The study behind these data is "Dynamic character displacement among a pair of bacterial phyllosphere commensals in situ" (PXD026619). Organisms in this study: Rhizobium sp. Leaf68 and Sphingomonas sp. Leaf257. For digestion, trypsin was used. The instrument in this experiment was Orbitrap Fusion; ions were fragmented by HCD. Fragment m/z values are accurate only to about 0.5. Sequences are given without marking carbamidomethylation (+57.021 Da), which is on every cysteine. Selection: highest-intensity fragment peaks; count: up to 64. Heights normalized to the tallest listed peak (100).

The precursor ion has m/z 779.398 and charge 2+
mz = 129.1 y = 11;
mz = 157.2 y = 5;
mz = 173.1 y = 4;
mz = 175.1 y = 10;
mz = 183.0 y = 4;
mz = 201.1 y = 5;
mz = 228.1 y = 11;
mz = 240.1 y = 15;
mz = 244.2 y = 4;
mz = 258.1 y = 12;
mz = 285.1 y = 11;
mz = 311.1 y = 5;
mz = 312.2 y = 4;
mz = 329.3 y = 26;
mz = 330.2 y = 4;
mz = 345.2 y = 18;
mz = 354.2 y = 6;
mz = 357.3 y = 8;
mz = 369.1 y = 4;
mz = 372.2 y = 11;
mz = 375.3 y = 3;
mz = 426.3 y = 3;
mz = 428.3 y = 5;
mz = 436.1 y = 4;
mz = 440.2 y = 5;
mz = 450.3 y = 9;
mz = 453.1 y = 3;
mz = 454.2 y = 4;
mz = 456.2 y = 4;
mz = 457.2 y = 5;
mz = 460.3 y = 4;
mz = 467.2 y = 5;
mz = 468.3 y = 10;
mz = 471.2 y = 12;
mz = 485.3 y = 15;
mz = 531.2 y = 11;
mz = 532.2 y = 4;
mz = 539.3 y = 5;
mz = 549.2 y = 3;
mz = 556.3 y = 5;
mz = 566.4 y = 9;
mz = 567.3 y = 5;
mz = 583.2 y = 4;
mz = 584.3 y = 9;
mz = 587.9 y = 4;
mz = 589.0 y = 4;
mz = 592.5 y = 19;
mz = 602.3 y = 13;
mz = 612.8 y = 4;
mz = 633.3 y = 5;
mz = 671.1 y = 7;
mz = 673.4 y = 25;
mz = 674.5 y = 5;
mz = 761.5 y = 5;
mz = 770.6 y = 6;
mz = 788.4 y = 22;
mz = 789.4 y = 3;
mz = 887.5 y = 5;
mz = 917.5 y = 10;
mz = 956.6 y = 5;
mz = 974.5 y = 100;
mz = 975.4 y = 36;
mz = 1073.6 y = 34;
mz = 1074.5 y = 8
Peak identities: [(175.1, "y1 +R"), (345.2, "y3 +AV"), (460.3, "y4 +D"), (531.2, "y5 +A"), (602.3, "y6 +A"), (673.4, "y7 +A"), (788.4, "y8 +D"), (917.5, "y9 +E"), (974.5, "y10 +G"), (1073.6, "y11 +V"), (201.1, "b2 +LS"), (258.1, "b3 +G"), (357.3, "b4 +V"), (485.3, "b5 +Q"), (584.3, "b6 +V"), (956.6, "b10"), (157.2, "y1-18"), (450.3, "y9-18^2"), (592.5, "y12-18^2"), (183.0, "b2-18"), (240.1, "b3-18"), (467.2, "b5-18"), (468.3, "b5-17"), (566.4, "b6-18"), (173.1, "a2"), (329.3, "a4"), (457.2, "a5"), (556.3, "a6"), (532.2, "y5 isotope"), (674.5, "y7 isotope"), (789.4, "y8 isotope"), (975.4, "y10 isotope"), (1074.5, "y11 isotope")]
Likeliest peptide: LSGVQVGEDAAADAVR
Confidence: 0.99
Close rivals: none close
Molecular formula: C64H108N20O25 | Calculated monoisotopic mass: 1556.7794 Da | Explained intensity: 73% | Cleavages seen: 13 of 15 | Residues the ladder does not order: L1-S2, A14-V15